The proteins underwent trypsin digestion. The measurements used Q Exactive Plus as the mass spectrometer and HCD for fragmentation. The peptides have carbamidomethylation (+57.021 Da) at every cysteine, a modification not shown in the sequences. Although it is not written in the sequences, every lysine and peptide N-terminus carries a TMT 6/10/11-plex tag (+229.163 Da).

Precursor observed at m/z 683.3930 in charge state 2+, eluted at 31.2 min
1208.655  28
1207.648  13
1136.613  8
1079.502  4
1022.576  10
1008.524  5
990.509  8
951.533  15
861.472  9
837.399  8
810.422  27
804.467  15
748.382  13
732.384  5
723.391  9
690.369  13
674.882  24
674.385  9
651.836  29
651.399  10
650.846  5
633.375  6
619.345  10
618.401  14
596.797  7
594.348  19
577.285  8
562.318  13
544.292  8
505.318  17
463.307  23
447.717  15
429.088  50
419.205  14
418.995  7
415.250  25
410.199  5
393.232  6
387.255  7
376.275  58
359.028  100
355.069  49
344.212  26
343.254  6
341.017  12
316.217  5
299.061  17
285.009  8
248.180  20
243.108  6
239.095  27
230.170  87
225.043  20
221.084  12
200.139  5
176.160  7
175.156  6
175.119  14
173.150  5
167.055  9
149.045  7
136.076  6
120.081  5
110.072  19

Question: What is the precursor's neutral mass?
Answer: The value is 1364.771 Da, the product of (m/z − 1.00728) and 2.

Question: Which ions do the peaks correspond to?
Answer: {"376.275": "y1+ +K", "505.318": "y2+ +E", "618.401": "y3+ +I", "804.467": "y5+ +GE", "951.533": "y6+ +F", "1022.576": "y7+ +A", "344.212": "b1+ +N", "415.250": "b2+ +A", "562.318": "b3+ +F", "619.345": "b4+ +G", "748.382": "b5+ +E", "861.472": "b6+ +I", "990.509": "b7+ +E", "316.217": "a1+", "387.255": "a2+", "674.385": "precursor-H2O++", "674.882": "precursor-NH3++", "120.081": "immonium F", "230.170": "whole tag"}

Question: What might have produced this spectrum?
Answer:
1. NAFGEIEK (0.99)

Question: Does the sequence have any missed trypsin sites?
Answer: Zero missed sites.